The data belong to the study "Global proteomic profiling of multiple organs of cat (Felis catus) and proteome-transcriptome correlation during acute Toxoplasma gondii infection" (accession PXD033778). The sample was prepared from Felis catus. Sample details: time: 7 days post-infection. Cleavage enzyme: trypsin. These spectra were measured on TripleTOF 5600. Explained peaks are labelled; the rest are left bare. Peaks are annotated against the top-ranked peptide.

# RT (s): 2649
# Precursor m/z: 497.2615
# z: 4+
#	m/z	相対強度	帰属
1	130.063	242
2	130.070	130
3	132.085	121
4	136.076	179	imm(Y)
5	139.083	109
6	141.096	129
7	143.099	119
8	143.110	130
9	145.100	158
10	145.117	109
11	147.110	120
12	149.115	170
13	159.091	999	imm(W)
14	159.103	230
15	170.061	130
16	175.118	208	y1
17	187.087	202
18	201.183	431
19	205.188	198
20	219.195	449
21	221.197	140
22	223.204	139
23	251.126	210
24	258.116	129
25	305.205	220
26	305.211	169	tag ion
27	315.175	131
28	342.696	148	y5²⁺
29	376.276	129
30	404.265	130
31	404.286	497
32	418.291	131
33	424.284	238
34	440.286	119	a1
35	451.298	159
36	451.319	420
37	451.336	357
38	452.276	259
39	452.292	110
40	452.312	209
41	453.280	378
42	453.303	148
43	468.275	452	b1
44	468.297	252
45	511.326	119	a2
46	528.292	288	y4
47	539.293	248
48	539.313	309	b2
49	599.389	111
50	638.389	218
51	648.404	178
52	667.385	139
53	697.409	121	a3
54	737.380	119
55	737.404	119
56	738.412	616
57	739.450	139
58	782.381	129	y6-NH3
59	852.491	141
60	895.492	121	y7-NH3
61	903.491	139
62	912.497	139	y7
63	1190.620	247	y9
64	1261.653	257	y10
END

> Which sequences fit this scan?
[iTRAQ8plex]-YAWAMFLDRPQQR [high]

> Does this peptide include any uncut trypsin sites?
None.